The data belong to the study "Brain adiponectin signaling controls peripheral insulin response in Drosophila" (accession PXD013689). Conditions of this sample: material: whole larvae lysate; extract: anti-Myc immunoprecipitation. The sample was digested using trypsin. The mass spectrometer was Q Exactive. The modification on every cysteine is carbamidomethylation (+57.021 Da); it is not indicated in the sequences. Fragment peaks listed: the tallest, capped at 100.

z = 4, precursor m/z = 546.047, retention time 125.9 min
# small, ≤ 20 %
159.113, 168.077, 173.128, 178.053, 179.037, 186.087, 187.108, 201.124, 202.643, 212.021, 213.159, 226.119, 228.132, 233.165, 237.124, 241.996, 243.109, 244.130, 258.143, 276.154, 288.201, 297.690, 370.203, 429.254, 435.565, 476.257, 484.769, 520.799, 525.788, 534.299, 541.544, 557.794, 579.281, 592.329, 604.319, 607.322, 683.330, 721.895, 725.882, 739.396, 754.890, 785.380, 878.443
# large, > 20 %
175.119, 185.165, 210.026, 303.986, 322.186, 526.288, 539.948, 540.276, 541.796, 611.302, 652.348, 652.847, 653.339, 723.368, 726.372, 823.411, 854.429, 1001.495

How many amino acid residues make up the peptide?
Its length is 18 residues.

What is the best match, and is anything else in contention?
VRDKLNNQVLFDKATYEK (0.99)

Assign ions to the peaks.
540.276 -> y(4), 611.302 -> y(5), 854.429 -> y(7), 541.796 -> parent-NH3++++, 1001.495 -> y(8), 541.544 -> parent-H2O++++, 604.319 -> y(15)+++, 557.794 -> y(9)++, 476.257 -> b(8)-NH3++, 739.396 -> y(6), 258.143 -> y(2)-H2O, 721.895 -> b(12)++, 534.299 -> b(9)++, 370.203 -> y(6)++, 276.154 -> y(2), 297.690 -> b(5)-H2O++, 525.788 -> b(9)-NH3++, 484.769 -> b(8)++, 607.322 -> y(10)++

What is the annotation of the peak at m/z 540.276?
Peak at m/z 540.276, assigned y(4): the last 4 residues (TYEK), charge 1+.

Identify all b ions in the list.
b8, b9 and b12.

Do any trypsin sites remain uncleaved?
3 skipped, after R2, K4 and K13.

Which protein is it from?
Small ribosomal subunit protein eS25 (RpS25, P48588), residues 39 to 56.